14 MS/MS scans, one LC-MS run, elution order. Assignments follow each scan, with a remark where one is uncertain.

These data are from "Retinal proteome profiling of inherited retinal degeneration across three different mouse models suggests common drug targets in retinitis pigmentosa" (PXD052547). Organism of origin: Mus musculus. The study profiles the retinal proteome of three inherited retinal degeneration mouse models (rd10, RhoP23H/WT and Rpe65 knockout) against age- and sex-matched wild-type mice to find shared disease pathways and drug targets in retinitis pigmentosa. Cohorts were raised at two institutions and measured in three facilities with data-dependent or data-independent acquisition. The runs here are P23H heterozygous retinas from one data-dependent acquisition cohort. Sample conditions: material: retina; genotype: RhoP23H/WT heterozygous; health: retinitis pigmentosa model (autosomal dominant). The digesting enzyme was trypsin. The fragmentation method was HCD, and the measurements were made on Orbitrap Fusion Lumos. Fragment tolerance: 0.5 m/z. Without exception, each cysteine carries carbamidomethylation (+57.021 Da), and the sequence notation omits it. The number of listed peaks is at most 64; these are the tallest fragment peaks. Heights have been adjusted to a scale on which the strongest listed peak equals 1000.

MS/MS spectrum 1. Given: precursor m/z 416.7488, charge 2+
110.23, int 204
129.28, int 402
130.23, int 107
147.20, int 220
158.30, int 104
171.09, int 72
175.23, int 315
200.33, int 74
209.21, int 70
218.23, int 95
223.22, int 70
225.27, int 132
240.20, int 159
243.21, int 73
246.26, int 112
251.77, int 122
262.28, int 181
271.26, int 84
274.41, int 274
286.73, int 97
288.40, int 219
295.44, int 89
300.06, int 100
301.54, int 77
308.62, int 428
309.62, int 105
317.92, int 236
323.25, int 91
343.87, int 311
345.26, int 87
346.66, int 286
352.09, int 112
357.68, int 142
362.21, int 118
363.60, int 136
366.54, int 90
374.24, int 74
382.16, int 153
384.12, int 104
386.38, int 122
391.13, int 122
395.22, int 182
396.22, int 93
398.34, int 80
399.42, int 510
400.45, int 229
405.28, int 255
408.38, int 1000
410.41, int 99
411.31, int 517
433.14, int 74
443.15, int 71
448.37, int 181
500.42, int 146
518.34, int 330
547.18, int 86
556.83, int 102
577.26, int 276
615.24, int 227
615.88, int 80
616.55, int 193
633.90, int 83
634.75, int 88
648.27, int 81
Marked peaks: 129.28 y1-H2O, 147.20 y1, 218.23 y2, 295.44 b3-H2O, 308.62 b6 2+ or y6-H2O 2+, 343.87 b7 2+ or y7-H2O 2+
Possible peptides: {"QALSSKAK": "45%"}

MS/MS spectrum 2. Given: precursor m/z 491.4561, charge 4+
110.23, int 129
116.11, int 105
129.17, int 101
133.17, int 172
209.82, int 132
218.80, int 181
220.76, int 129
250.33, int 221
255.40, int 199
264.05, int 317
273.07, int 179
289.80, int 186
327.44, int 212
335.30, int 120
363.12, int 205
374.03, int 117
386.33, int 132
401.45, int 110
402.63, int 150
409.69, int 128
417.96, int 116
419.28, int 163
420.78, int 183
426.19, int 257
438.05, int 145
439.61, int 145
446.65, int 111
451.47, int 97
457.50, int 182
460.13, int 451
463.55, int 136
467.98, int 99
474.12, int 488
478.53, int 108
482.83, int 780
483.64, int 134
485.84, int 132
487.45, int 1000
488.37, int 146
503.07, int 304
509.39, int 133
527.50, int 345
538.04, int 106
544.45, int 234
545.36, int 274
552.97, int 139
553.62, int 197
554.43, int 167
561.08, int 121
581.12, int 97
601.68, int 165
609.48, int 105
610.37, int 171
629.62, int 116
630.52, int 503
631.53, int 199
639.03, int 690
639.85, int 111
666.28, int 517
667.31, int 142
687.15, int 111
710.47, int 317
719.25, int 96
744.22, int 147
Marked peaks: 264.05 b4 2+, 426.19 b3, 503.07 y9 2+, 553.62 y10 2+, 610.37 y11 2+, 639.03 y12 2+, 666.28 y6, 667.31 y6 isotope, 687.15 b5, 744.22 b6
Possible peptides: {"HQCTCGNTNSHPEHAGR": "99%"}
PTMs: only the fixed ones
Cleavages seen: 7 of 16
Protein: Histone deacetylase 4 (Hdac4, Q6NZM9)

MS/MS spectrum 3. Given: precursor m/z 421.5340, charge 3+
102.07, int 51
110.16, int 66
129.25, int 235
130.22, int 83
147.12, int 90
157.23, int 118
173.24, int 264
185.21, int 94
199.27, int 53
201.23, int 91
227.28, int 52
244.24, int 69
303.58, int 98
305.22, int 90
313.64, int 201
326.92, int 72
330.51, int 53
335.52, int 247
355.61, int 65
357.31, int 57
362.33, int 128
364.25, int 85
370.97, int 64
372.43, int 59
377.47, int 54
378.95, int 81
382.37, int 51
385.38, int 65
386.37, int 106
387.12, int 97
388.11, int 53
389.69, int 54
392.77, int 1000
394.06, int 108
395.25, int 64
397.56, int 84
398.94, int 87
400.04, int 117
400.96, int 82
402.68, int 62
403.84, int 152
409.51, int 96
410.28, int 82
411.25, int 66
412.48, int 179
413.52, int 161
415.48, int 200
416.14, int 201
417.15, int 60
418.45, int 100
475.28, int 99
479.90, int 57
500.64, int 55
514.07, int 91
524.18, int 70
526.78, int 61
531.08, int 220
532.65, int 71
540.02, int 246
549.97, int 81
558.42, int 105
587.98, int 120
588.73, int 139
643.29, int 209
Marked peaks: 147.12 y1, 185.21 b2, 305.22 y3, 392.77 y11 3+, 418.45 y8 2+, 475.28 y9 2+, 479.90 b9 2+, 540.02 y10 2+
Possible peptides: {"SPENTEGKDGTK": "99%"}
PTMs: none
Cleavages seen: 6 of 11
Protein: High mobility group nucleosome-binding domain-containing protein 3 (Hmgn3, Q9DCB1)

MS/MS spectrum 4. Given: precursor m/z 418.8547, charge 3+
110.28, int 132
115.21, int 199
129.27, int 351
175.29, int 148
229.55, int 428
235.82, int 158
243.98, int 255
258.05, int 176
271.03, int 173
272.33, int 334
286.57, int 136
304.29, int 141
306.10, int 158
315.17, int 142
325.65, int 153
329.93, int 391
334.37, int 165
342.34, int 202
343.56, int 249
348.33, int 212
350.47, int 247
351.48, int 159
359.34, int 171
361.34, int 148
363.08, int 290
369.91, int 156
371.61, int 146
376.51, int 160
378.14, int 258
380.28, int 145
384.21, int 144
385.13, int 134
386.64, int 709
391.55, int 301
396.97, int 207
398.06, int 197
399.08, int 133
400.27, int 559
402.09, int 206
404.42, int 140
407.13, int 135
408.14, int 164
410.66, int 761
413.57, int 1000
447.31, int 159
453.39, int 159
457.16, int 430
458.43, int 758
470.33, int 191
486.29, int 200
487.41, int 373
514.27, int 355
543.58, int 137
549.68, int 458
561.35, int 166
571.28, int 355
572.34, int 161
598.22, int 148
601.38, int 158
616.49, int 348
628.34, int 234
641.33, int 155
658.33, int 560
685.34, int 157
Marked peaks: 229.55 y6 3+, 286.57 y5 2+, 342.34 b6 2+
Possible peptides: {"(pyro)-QDWGVNSSHNK": "90%"}
PTMs: cyclisation to pyroglutamate on the N-terminus
Cleavages seen: 2 of 10
Protein: NACHT, LRR and PYD domains-containing protein 10 (Nlrp10, Q8CCN1)

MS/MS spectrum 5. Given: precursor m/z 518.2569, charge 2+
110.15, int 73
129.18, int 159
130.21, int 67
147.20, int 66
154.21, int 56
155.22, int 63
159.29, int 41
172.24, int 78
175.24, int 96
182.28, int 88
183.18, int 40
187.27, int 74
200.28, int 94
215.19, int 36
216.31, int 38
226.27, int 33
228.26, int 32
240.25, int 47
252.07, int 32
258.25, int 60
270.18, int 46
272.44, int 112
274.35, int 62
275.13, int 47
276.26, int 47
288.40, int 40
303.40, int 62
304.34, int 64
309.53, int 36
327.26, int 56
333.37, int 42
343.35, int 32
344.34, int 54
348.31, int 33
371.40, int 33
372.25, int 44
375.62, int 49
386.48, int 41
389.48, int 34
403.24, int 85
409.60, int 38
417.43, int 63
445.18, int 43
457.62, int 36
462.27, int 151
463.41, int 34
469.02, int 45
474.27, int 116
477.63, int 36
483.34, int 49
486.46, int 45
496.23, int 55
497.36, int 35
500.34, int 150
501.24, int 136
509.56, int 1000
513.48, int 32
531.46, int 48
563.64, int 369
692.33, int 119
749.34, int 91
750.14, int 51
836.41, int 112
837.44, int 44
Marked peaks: 175.24 y1, 200.28 b2, 462.27 y4, 463.41 y4 isotope, 509.56 parent-H2O 2+, 692.33 y6, 749.34 y7, 750.14 y7 isotope, 836.41 y8, 837.44 y8 isotope
Possible peptides: {"QASGETSSLR": "99%"}
PTMs: none
Cleavages seen: 5 of 9
Protein: Zinc finger protein castor homolog 1 (Casz1, Q9CWL2)

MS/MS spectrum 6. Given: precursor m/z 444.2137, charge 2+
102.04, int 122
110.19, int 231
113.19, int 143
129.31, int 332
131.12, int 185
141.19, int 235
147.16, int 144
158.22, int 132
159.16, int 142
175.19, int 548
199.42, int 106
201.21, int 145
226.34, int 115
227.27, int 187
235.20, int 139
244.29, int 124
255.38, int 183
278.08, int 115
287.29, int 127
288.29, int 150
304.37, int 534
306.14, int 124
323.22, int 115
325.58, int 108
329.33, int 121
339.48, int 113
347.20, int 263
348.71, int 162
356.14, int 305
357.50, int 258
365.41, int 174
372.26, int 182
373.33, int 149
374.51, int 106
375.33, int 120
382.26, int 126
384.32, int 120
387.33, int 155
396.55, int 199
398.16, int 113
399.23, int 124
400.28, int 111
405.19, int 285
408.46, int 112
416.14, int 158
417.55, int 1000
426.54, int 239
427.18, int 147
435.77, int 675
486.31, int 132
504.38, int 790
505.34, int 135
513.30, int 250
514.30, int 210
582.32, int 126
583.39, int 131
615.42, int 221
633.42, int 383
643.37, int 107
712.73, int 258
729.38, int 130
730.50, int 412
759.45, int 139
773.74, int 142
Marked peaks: 147.16 y1, 244.29 y2 or b2, 372.26 a3, 382.26 b3-H2O, 759.45 y6
Possible peptides: {"QDRDEPK": "65%", "GTSHEMPK as its M+1 isotope": "5%"}

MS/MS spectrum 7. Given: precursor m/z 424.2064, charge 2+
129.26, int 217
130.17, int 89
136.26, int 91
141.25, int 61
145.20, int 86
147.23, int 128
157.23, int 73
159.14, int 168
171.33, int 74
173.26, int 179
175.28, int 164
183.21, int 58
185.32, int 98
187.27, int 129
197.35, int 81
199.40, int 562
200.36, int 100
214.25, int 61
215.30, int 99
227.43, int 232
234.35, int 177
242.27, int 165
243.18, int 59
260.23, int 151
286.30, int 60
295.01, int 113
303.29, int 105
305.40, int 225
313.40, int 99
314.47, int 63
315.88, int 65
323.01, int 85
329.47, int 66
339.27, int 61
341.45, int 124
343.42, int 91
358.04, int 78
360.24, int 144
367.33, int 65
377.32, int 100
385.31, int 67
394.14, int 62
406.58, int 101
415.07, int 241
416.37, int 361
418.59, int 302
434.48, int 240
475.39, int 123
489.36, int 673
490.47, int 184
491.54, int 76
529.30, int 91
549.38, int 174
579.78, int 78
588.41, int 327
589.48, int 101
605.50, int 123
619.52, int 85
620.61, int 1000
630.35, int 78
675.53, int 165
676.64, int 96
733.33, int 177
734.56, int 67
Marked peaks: 129.26 y1-H2O, 147.23 y1, 215.30 a2, 242.27 y2-H2O, 260.23 y2, 303.29 y5 2+, 588.41 b5, 589.48 b5 isotope, 605.50 y5
Possible peptides: {"EIDDDIK": "40%", "ELNMGQR": "30%"}

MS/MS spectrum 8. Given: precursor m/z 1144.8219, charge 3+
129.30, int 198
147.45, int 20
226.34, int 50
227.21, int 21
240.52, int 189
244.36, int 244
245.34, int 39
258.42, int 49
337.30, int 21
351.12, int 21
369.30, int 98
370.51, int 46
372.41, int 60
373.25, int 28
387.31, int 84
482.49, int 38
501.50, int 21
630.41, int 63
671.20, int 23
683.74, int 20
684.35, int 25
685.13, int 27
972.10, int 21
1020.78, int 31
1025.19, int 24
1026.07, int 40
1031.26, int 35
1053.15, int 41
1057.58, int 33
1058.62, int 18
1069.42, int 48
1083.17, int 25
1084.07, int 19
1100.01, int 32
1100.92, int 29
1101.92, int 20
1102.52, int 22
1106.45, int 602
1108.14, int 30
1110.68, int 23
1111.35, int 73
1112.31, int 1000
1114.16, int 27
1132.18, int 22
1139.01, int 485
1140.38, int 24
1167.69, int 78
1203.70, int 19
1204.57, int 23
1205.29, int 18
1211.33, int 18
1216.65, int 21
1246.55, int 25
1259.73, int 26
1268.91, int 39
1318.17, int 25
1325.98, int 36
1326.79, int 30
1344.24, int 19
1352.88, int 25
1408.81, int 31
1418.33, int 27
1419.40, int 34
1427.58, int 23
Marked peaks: 129.30 y1-H2O or b2 2+, 244.36 y2, 630.41 y11 2+, 1139.01 parent-H2O 3+, 1427.58 y13
Possible peptides: {"EKSVGDEEDVPMICGGMGNAPVGMM(ox)SSEYDPK": "50%", "EKSVGDEEDVPMICGGMGNAPVGM(ox)MSSEYDPK": "30%", "EKSVGDEEDVPM(ox)ICGGMGNAPVGMMSSEYDPK": "5%"}
Protein: Transcription factor HIVEP2 (Hivep2, Q3UHF7)

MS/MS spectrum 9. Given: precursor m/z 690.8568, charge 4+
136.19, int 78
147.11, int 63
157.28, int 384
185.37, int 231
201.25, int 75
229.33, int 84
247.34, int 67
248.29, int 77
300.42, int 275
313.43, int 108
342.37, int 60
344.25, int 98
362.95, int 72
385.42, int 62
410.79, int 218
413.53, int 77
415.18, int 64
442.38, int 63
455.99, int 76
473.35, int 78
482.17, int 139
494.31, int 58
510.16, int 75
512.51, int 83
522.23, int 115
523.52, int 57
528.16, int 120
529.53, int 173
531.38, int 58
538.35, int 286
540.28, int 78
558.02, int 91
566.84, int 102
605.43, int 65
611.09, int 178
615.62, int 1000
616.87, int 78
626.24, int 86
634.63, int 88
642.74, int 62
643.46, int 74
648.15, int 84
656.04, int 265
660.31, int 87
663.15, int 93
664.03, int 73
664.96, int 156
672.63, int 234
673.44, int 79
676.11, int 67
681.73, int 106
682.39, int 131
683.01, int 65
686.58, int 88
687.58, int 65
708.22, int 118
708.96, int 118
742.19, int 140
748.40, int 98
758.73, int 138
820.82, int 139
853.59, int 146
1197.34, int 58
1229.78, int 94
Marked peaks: 136.19 imm(Y), 157.28 a2 or y1-H2O, 185.37 b2, 473.35 y4, 615.62 y12 2+, 643.46 y20 3+, 664.96 b14-H2O 2+, 672.63 y13 2+, 686.58 parent-H2O 4+, 708.22 y14 2+, 758.73 y15 2+, 820.82 y7, 1229.78 y12
Possible peptides: {"LASSYPSQAGVALTANPGPSAPLHSNPR": "90%"}
PTMs: none
Cleavages seen: 8 of 27
Protein: Isoform 2 of C-terminal-binding protein 2 (Ctbp2, P56546-2)

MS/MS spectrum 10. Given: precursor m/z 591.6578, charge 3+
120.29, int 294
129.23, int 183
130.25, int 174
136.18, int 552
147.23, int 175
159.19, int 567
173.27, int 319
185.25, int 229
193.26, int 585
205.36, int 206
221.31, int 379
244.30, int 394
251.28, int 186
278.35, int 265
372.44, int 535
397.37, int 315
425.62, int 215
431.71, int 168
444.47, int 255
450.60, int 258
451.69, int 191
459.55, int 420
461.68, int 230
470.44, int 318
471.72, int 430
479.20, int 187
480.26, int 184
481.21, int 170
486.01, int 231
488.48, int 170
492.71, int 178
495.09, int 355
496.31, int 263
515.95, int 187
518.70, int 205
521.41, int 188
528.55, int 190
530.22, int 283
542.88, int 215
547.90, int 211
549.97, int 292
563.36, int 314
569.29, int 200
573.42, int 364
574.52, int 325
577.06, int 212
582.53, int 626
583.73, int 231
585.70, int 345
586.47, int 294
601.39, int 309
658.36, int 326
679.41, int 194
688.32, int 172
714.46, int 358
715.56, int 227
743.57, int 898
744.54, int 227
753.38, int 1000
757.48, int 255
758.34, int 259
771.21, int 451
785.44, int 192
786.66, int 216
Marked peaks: 147.23 y1, 459.55 b8 2+, 479.20 y9 2+, 488.48 y4, 495.09 b9 2+, 521.41 b10-H2O 2+, 530.22 b10 2+, 585.70 parent-H2O 3+, 601.39 y5, 714.46 y6, 757.48 b14 2+, 771.21 y14 2+, 785.44 y7
Possible peptides: {"MTNRPSETAALLEVLK": "99%"}
PTMs: none
Cleavages seen: 9 of 15
Protein: Oxygen-regulated protein 1 (Rp1, P56716)

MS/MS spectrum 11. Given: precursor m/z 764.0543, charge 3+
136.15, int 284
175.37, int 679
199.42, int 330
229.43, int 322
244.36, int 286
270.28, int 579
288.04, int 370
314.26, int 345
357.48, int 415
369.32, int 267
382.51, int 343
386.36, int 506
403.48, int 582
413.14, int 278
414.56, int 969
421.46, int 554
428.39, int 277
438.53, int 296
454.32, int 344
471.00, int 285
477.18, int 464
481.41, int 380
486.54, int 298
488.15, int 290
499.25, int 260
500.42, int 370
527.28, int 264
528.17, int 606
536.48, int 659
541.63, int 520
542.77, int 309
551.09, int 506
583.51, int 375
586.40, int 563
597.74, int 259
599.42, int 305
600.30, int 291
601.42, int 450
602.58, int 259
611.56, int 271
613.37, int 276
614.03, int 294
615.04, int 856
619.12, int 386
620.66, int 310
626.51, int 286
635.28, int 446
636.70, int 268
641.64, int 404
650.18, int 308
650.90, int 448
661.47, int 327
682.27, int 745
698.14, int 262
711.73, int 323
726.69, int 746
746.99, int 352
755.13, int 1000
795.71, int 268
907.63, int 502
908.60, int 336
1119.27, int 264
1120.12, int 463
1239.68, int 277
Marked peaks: 175.37 y1, 382.51 y6 2+, 403.48 y3-H2O, 421.46 y3, 486.54 b10 2+, 536.48 y4, 551.09 b11 2+, 586.40 b12 2+, 613.37 b6, 615.04 b13 2+, 635.28 y5, 698.14 b15-H2O 2+, 726.69 b7 or y21 3+, 795.71 b8-H2O
Possible peptides: {"IGHGTFLSASEAGALDQVDFVR": "99%"}
PTMs: none
Cleavages seen: 10 of 21

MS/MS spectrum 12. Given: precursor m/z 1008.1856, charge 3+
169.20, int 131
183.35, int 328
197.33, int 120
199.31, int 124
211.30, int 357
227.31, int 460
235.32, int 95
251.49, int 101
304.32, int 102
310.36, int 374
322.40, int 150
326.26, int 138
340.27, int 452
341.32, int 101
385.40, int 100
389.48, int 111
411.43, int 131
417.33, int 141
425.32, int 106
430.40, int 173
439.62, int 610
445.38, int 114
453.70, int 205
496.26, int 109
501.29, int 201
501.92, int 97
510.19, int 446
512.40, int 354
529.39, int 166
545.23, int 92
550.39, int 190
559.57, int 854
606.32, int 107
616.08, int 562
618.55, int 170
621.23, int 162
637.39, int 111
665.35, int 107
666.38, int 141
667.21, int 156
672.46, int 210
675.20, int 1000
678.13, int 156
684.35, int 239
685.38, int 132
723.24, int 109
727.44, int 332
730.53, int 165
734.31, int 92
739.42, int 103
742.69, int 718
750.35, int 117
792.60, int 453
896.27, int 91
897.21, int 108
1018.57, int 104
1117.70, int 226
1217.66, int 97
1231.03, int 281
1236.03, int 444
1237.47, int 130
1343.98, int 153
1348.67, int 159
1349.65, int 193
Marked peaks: 199.31 a2, 227.31 b2, 304.32 y2-H2O, 322.40 y2 or b3-H2O, 340.27 b3, 417.33 y3-H2O, 512.40 y9 2+, 621.23 y5, 742.69 b7, 1018.57 b9, 1217.66 b11
Possible peptides: {"IIITEDGEFKALQEWILETDGVSLM(ox)R": "90%"}
PTMs: oxidation on M25
Cleavages seen: 7 of 25
Protein: DNA-directed RNA polymerase II subunit RPB1 (Polr2a, P08775)

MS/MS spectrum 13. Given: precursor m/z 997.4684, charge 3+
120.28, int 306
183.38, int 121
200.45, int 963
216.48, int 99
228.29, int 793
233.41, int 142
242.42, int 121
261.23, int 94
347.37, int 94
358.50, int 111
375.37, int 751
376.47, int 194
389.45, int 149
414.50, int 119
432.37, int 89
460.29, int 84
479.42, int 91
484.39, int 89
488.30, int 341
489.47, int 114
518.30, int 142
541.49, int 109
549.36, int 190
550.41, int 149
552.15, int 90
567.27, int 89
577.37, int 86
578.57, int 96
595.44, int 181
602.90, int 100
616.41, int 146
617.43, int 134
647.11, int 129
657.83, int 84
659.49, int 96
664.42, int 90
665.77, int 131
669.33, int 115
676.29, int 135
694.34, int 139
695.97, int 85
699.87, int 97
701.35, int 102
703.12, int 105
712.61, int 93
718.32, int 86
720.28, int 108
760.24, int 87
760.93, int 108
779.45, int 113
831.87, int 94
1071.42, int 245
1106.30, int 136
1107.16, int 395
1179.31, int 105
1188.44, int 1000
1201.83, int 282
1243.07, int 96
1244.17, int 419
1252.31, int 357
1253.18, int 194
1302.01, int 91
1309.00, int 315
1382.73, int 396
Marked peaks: 375.37 y3, 376.47 y3 isotope, 460.29 a4, 488.30 b4, 489.47 b4 isotope, 518.30 y9 2+, 567.27 b15 3+, 669.33 b12 2+ or y18 3+, 701.35 y6-NH3, 718.32 y6, 720.28 b20 3+, 760.24 b7, 760.93 b14-H2O 2+, 1106.30 y10, 1107.16 y20-H2O 2+, 1252.31 y23 2+, 1309.00 b24 2+
Possible peptides: {"EKTENTGKPPRVSNCSVASDDVEDLDK": "80%"}

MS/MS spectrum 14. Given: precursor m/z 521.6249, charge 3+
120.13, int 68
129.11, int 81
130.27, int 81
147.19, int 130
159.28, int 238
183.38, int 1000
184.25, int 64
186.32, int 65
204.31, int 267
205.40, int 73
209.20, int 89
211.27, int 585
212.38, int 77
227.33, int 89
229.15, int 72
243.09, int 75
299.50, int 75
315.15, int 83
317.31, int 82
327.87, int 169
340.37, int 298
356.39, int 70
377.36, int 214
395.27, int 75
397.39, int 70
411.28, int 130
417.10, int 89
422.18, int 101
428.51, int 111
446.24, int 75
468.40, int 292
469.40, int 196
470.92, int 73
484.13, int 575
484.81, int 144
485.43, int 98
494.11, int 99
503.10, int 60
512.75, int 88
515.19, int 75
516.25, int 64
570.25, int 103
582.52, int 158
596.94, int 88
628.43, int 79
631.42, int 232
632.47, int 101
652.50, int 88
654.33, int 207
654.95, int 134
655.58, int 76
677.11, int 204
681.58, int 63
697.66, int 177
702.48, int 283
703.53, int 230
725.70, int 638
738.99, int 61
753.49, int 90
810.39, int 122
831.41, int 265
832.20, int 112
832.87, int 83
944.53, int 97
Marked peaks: 129.11 y1-H2O, 147.19 y1, 159.28 imm(W), 183.38 a2, 211.27 b2, 340.37 b3, 377.36 y6 2+, 397.39 y3, 468.40 y4, 484.13 y12 3+, 582.52 b5, 652.50 b11 2+, 654.33 y5, 677.11 y11 2+, 725.70 y12 2+, 753.49 y6, 810.39 b7
Possible peptides: {"LPEELLDVWAHLK": "99%"}
PTMs: none
Cleavages seen: 10 of 12
Protein: Leucine-rich repeat, immunoglobulin-like domain and transmembrane domain-containing protein 1 (Lrit1, Q8K099)